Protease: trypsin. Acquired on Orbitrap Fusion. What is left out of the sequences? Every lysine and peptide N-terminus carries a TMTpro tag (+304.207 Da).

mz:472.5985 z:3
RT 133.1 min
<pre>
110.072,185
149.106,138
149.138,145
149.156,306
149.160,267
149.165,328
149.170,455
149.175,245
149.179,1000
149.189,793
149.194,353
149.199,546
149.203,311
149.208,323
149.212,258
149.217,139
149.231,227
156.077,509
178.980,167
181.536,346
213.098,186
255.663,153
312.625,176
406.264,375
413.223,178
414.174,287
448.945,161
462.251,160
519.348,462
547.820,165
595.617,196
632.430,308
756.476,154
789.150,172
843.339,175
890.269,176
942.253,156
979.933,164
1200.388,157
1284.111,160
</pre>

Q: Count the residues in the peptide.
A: Number of residues: 11.

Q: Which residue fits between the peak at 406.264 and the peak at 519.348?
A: Measured gap 113.084 versus residue mass 113.084: a match to leucine or isoleucine (L/I).

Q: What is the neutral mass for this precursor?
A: 1414.774 Da, from (m/z − 1.00728) × 3.

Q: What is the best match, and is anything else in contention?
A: TLLEQLGGSGH
Chance of being right: 99%

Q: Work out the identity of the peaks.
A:
H immonium 110.072
y1 156.077
y2 213.098
b1 406.264
y5 414.174
b2 519.348
b3 632.430

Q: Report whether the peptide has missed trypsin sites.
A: Count: 0.

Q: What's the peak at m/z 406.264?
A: That's b1 at m/z 406.264, in other words the first residue (T), charge 1+.

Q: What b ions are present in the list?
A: b1, b2 and b3.

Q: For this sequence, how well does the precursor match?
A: Against the calculated m/z of 472.5986, the error is -0.3 ppm.